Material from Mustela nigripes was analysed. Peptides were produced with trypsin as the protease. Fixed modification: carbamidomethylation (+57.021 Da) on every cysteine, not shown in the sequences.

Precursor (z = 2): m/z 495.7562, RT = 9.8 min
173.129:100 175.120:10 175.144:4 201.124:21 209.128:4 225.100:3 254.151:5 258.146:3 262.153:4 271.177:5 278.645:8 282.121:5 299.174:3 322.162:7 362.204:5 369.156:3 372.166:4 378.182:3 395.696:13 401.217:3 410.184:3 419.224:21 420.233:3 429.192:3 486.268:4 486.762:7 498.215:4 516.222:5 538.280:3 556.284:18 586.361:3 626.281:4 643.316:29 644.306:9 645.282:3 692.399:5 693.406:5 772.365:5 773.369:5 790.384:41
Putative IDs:
1. SLFSHGSQK [high, 99%]
Mods: none
Chemical formula: C43H67N13O14
Monoisotopic mass: 989.4930 Da
Error: +4.8 ppm
Intensity explained: 72%
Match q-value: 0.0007
Observed mass: 989.498 Da
Assigned peaks: 173.129 a2, 201.124 b2, 225.100 SH internal, 258.146 y2-17, 278.645 y5^2+, 282.121 SHG internal, 322.162 y6^2+, 362.204 y3, 372.166 FSH internal, 395.696 y7^2+, 401.217 y4-18, 419.224 y4, 556.284 y5, 643.316 y6, 790.384 y7